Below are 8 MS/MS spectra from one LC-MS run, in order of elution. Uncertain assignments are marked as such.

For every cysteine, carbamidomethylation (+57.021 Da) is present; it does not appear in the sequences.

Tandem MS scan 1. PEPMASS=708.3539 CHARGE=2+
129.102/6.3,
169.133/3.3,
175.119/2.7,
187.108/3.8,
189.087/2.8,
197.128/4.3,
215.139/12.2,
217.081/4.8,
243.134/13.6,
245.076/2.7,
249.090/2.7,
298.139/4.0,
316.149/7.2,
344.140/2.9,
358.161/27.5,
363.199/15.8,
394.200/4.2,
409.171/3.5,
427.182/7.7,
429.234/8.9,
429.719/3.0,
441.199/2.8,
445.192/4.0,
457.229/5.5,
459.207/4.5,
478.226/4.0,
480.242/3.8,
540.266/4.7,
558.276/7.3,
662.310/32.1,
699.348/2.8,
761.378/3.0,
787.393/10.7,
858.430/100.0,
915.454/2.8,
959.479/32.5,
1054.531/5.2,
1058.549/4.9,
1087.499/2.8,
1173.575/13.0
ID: M[Oxidation]TIDQFNFAGKK
Assignment confidence: 0.60
Neutral mass: 1414.693 Da
What each peak is:
129.102/6.3 "y1-H2O",
169.133/3.3 "unknown",
175.119/2.7 "unknown",
187.108/3.8 "unknown",
189.087/2.8 "unknown",
197.128/4.3 "unknown",
215.139/12.2 "unknown",
217.081/4.8 "unknown",
243.134/13.6 "unknown",
245.076/2.7 "unknown",
249.090/2.7 "b2",
298.139/4.0 "unknown",
316.149/7.2 "unknown",
344.140/2.9 "unknown",
358.161/27.5 "unknown",
363.199/15.8 "unknown",
394.200/4.2 "unknown",
409.171/3.5 "unknown",
427.182/7.7 "unknown",
429.234/8.9 "unknown",
429.719/3.0 "unknown",
441.199/2.8 "unknown",
445.192/4.0 "unknown",
457.229/5.5 "unknown",
459.207/4.5 "unknown",
478.226/4.0 "unknown",
480.242/3.8 "unknown",
540.266/4.7 "unknown",
558.276/7.3 "unknown",
662.310/32.1 "unknown",
699.348/2.8 "p-H2O++",
761.378/3.0 "unknown",
787.393/10.7 "unknown",
858.430/100.0 "unknown",
915.454/2.8 "unknown",
959.479/32.5 "unknown",
1054.531/5.2 "y9",
1058.549/4.9 "unknown",
1087.499/2.8 "unknown",
1173.575/13.0 "unknown"

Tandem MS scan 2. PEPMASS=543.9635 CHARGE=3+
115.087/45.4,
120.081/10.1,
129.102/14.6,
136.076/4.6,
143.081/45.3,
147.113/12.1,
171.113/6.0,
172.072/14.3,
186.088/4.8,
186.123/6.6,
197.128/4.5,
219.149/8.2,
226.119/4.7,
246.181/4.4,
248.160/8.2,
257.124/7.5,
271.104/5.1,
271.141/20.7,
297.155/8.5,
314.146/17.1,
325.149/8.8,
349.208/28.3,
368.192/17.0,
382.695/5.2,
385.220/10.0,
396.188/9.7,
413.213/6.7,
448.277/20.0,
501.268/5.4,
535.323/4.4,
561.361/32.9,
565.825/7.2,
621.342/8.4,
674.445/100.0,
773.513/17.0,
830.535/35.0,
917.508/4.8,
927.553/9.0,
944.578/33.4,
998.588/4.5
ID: EELQTAKDNLEIVK
Assignment confidence: 0.60
Neutral mass: 1628.869 Da
What each peak is:
115.087/45.4 "unknown",
120.081/10.1 "unknown",
129.102/14.6 "y1-H2O",
136.076/4.6 "unknown",
143.081/45.3 "unknown",
147.113/12.1 "y1",
171.113/6.0 "unknown",
172.072/14.3 "unknown",
186.088/4.8 "unknown",
186.123/6.6 "unknown",
197.128/4.5 "unknown",
219.149/8.2 "unknown",
226.119/4.7 "unknown",
246.181/4.4 "y2",
248.160/8.2 "unknown",
257.124/7.5 "unknown",
271.104/5.1 "unknown",
271.141/20.7 "unknown",
297.155/8.5 "unknown",
314.146/17.1 "unknown",
325.149/8.8 "unknown",
349.208/28.3 "unknown",
368.192/17.0 "unknown",
382.695/5.2 "unknown",
385.220/10.0 "unknown",
396.188/9.7 "unknown",
413.213/6.7 "unknown",
448.277/20.0 "unknown",
501.268/5.4 "unknown",
535.323/4.4 "unknown",
561.361/32.9 "unknown",
565.825/7.2 "y10++",
621.342/8.4 "y11-NH3++",
674.445/100.0 "unknown",
773.513/17.0 "unknown",
830.535/35.0 "unknown",
917.508/4.8 "unknown",
927.553/9.0 "unknown",
944.578/33.4 "unknown",
998.588/4.5 "unknown"

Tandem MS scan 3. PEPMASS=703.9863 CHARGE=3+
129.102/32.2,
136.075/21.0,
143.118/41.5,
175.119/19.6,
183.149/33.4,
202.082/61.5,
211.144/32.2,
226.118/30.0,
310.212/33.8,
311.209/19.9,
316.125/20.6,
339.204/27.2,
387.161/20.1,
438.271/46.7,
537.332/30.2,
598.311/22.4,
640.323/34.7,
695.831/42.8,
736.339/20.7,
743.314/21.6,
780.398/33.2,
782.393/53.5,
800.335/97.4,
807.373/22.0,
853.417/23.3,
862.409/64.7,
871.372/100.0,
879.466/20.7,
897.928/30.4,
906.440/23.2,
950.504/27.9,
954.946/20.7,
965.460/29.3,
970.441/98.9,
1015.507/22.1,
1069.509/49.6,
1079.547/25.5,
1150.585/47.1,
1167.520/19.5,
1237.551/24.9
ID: SNNACGEQVAEAVQDAYKR
Assignment confidence: 0.90
Neutral mass: 2108.937 Da
What each peak is:
129.102/32.2 "unknown",
136.075/21.0 "Y immonium",
143.118/41.5 "unknown",
175.119/19.6 "y1",
183.149/33.4 "unknown",
202.082/61.5 "b2",
211.144/32.2 "unknown",
226.118/30.0 "unknown",
310.212/33.8 "unknown",
311.209/19.9 "unknown",
316.125/20.6 "b3",
339.204/27.2 "unknown",
387.161/20.1 "b4",
438.271/46.7 "unknown",
537.332/30.2 "unknown",
598.311/22.4 "unknown",
640.323/34.7 "unknown",
695.831/42.8 "unknown",
736.339/20.7 "unknown",
743.314/21.6 "unknown",
780.398/33.2 "y6",
782.393/53.5 "y14++",
800.335/97.4 "unknown",
807.373/22.0 "unknown",
853.417/23.3 "unknown",
862.409/64.7 "y15++",
871.372/100.0 "unknown",
879.466/20.7 "y7",
897.928/30.4 "y16++",
906.440/23.2 "unknown",
950.504/27.9 "y8",
954.946/20.7 "y17++",
965.460/29.3 "unknown",
970.441/98.9 "unknown",
1015.507/22.1 "unknown",
1069.509/49.6 "unknown",
1079.547/25.5 "y9",
1150.585/47.1 "y10",
1167.520/19.5 "unknown",
1237.551/24.9 "unknown"
Looks chimeric with: GAPIVVAGGYGM[Oxidation]GSR/2 at m/z 704.36, with 226.118 -> b3, 339.204 -> b4, 438.271 -> b5, 743.314 -> y7, 800.335 -> y8, 871.372 -> y9, 970.441 -> y10, 1069.509 -> y11

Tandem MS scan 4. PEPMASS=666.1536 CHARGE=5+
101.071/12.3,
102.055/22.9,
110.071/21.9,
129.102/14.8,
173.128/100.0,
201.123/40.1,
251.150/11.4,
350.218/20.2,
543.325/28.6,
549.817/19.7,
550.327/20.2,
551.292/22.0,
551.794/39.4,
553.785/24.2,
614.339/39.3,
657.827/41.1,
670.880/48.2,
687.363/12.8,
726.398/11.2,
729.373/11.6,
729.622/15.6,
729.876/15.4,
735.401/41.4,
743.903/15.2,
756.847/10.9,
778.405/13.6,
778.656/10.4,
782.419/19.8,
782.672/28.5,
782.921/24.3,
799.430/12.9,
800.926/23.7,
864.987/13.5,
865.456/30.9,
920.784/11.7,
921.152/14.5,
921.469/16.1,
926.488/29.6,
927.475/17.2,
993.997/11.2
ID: SLVIHPATTTHSQLNEQELEEQGIKPGTIR
Assignment confidence: 0.90
Organism: Bacteroides intestinalis | Neutral mass: 3325.732 Da
What each peak is:
101.071/12.3 "Q immonium",
102.055/22.9 "E immonium",
110.071/21.9 "H immonium",
129.102/14.8 "unknown",
173.128/100.0 "a2",
201.123/40.1 "b2",
251.150/11.4 "int IH",
350.218/20.2 "int VIH",
543.325/28.6 "y5",
549.817/19.7 "y10++",
550.327/20.2 "unknown",
551.292/22.0 "unknown",
551.794/39.4 "unknown",
553.785/24.2 "unknown",
614.339/39.3 "y11++",
657.827/41.1 "unknown",
670.880/48.2 "y12++",
687.363/12.8 "b13++",
726.398/11.2 "y13-H2O++",
729.373/11.6 "unknown",
729.622/15.6 "unknown",
729.876/15.4 "unknown",
735.401/41.4 "y13++",
743.903/15.2 "b14++",
756.847/10.9 "unknown",
778.405/13.6 "unknown",
778.656/10.4 "unknown",
782.419/19.8 "unknown",
782.672/28.5 "unknown",
782.921/24.3 "unknown",
799.430/12.9 "y14++",
800.926/23.7 "b15++",
864.987/13.5 "unknown",
865.456/30.9 "unknown",
920.784/11.7 "unknown",
921.152/14.5 "unknown",
921.469/16.1 "unknown",
926.488/29.6 "unknown",
927.475/17.2 "unknown",
993.997/11.2 "b18++"

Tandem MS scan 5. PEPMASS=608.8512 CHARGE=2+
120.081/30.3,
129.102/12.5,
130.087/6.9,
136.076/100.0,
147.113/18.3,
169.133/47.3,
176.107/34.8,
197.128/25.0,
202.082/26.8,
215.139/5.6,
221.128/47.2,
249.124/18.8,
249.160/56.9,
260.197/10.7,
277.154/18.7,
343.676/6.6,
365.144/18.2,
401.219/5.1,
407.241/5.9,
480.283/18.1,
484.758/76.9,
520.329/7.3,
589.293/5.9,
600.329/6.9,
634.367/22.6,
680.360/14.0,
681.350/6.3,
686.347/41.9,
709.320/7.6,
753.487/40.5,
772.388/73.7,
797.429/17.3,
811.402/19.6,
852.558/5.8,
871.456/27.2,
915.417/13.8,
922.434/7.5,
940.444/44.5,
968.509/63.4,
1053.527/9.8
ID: SNYVPPIVLSK
Assignment confidence: 0.90
Neutral mass: 1215.688 Da
What each peak is:
120.081/30.3 "unknown",
129.102/12.5 "y1-H2O",
130.087/6.9 "y1-NH3",
136.076/100.0 "Y immonium",
147.113/18.3 "y1",
169.133/47.3 "unknown",
176.107/34.8 "unknown",
197.128/25.0 "unknown",
202.082/26.8 "b2",
215.139/5.6 "unknown",
221.128/47.2 "unknown",
249.124/18.8 "unknown",
249.160/56.9 "unknown",
260.197/10.7 "unknown",
277.154/18.7 "unknown",
343.676/6.6 "unknown",
365.144/18.2 "b3",
401.219/5.1 "unknown",
407.241/5.9 "unknown",
480.283/18.1 "unknown",
484.758/76.9 "unknown",
520.329/7.3 "unknown",
589.293/5.9 "unknown",
600.329/6.9 "unknown",
634.367/22.6 "unknown",
680.360/14.0 "unknown",
681.350/6.3 "unknown",
686.347/41.9 "unknown",
709.320/7.6 "unknown",
753.487/40.5 "y7",
772.388/73.7 "unknown",
797.429/17.3 "unknown",
811.402/19.6 "unknown",
852.558/5.8 "y8",
871.456/27.2 "unknown",
915.417/13.8 "unknown",
922.434/7.5 "unknown",
940.444/44.5 "unknown",
968.509/63.4 "unknown",
1053.527/9.8 "unknown"
Looks chimeric with: YLEMAEGYIK/2 at m/z 608.80, with 260.197 -> y2, 277.154 -> b2, 480.283 -> y4, 680.360 -> y6, 811.402 -> y7, 940.444 -> y8, 1053.527 -> y9

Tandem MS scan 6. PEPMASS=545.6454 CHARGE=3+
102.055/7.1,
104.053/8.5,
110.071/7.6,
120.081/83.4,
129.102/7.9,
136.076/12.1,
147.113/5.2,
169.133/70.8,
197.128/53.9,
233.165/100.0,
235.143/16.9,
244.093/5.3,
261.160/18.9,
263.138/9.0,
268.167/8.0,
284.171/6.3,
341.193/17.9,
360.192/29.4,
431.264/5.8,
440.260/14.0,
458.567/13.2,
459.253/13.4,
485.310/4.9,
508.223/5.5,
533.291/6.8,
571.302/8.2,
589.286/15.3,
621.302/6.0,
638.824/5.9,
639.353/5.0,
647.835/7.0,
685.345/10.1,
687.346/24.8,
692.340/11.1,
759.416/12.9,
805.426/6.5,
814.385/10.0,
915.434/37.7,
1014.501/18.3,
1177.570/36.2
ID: FPILVTGDAVHPIQK
Assignment confidence: 0.90
Neutral mass: 1633.914 Da
What each peak is:
102.055/7.1 "unknown",
104.053/8.5 "unknown",
110.071/7.6 "H immonium",
120.081/83.4 "F immonium",
129.102/7.9 "y1-H2O",
136.076/12.1 "unknown",
147.113/5.2 "y1",
169.133/70.8 "unknown",
197.128/53.9 "unknown",
233.165/100.0 "unknown",
235.143/16.9 "unknown",
244.093/5.3 "unknown",
261.160/18.9 "unknown",
263.138/9.0 "unknown",
268.167/8.0 "unknown",
284.171/6.3 "unknown",
341.193/17.9 "unknown",
360.192/29.4 "unknown",
431.264/5.8 "unknown",
440.260/14.0 "unknown",
458.567/13.2 "unknown",
459.253/13.4 "unknown",
485.310/4.9 "y4",
508.223/5.5 "unknown",
533.291/6.8 "y10++",
571.302/8.2 "unknown",
589.286/15.3 "unknown",
621.302/6.0 "unknown",
638.824/5.9 "unknown",
639.353/5.0 "y12++",
647.835/7.0 "unknown",
685.345/10.1 "unknown",
687.346/24.8 "unknown",
692.340/11.1 "unknown",
759.416/12.9 "unknown",
805.426/6.5 "unknown",
814.385/10.0 "unknown",
915.434/37.7 "unknown",
1014.501/18.3 "unknown",
1177.570/36.2 "unknown"
Looks chimeric with: FIPVYVTENMVGHK/3 at m/z 545.28, with 261.160 -> b2, 284.171 -> y2, 341.193 -> y3, 440.260 -> y4, 571.302 -> y5, 685.345 -> y6, 814.385 -> y7, 915.434 -> y8, 1014.501 -> y9, 1177.570 -> y10

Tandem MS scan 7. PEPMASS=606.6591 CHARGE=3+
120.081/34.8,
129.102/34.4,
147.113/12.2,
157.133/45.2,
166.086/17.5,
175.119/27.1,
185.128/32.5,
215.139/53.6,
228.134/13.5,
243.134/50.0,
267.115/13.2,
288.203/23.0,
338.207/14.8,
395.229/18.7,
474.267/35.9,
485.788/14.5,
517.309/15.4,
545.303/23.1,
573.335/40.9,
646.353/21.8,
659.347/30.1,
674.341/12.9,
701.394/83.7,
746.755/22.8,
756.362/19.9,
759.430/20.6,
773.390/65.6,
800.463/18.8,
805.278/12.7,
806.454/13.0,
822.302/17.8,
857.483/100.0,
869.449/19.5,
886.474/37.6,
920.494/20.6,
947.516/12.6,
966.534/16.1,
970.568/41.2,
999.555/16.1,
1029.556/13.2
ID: TDGKENLLTSLEIASAR
Assignment confidence: 0.90
Neutral mass: 1816.955 Da
What each peak is:
120.081/34.8 "unknown",
129.102/34.4 "unknown",
147.113/12.2 "unknown",
157.133/45.2 "unknown",
166.086/17.5 "unknown",
175.119/27.1 "y1",
185.128/32.5 "unknown",
215.139/53.6 "unknown",
228.134/13.5 "unknown",
243.134/50.0 "unknown",
267.115/13.2 "unknown",
288.203/23.0 "unknown",
338.207/14.8 "unknown",
395.229/18.7 "unknown",
474.267/35.9 "y9++",
485.788/14.5 "unknown",
517.309/15.4 "y5",
545.303/23.1 "unknown",
573.335/40.9 "unknown",
646.353/21.8 "y6",
659.347/30.1 "unknown",
674.341/12.9 "unknown",
701.394/83.7 "unknown",
746.755/22.8 "unknown",
756.362/19.9 "unknown",
759.430/20.6 "y7",
773.390/65.6 "unknown",
800.463/18.8 "unknown",
805.278/12.7 "unknown",
806.454/13.0 "unknown",
822.302/17.8 "unknown",
857.483/100.0 "unknown",
869.449/19.5 "unknown",
886.474/37.6 "unknown",
920.494/20.6 "unknown",
947.516/12.6 "y9",
966.534/16.1 "unknown",
970.568/41.2 "unknown",
999.555/16.1 "unknown",
1029.556/13.2 "unknown"
Looks chimeric with: ELLGVQGDLLR/2 at m/z 606.85, with 243.134 -> b2, 288.203 -> y2, 573.335 -> y5, 701.394 -> y6, 800.463 -> y7, 857.483 -> y8, 970.568 -> y9

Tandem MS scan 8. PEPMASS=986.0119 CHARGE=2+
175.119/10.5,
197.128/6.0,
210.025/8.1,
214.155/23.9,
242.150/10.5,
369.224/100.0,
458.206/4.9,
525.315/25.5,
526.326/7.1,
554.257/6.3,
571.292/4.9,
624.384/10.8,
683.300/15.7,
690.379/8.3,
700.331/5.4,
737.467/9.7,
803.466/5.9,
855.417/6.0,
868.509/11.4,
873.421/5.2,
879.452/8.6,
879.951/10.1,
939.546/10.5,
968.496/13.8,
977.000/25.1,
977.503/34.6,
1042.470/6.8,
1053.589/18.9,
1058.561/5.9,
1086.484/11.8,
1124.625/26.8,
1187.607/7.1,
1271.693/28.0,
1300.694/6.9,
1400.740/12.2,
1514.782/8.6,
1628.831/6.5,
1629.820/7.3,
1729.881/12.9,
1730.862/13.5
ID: QITNNEFANAMLVGVPPR
Assignment confidence: 0.99
Neutral mass: 1970.009 Da
What each peak is:
175.119/10.5 "y1",
197.128/6.0 "int VP",
210.025/8.1 "unknown",
214.155/23.9 "a2",
242.150/10.5 "b2",
369.224/100.0 "y3",
458.206/4.9 "unknown",
525.315/25.5 "y5",
526.326/7.1 "unknown",
554.257/6.3 "b5-NH3",
571.292/4.9 "unknown",
624.384/10.8 "y6",
683.300/15.7 "b6-NH3",
690.379/8.3 "unknown",
700.331/5.4 "b6",
737.467/9.7 "y7",
803.466/5.9 "unknown",
855.417/6.0 "unknown",
868.509/11.4 "y8",
873.421/5.2 "unknown",
879.452/8.6 "unknown",
879.951/10.1 "unknown",
939.546/10.5 "y9",
968.496/13.8 "unknown",
977.000/25.1 "p-H2O++",
977.503/34.6 "p-NH3++",
1042.470/6.8 "unknown",
1053.589/18.9 "y10",
1058.561/5.9 "unknown",
1086.484/11.8 "b10-NH3",
1124.625/26.8 "y11",
1187.607/7.1 "unknown",
1271.693/28.0 "y12",
1300.694/6.9 "unknown",
1400.740/12.2 "y13",
1514.782/8.6 "y14",
1628.831/6.5 "y15",
1629.820/7.3 "y15 M+1",
1729.881/12.9 "y16",
1730.862/13.5 "unknown"

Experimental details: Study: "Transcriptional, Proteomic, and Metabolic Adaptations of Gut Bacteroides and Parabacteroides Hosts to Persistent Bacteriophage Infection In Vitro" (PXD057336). The proteins were cleaved with trypsin. For these measurements the instrument was Orbitrap Exploris 480 and fragmentation was done by HCD.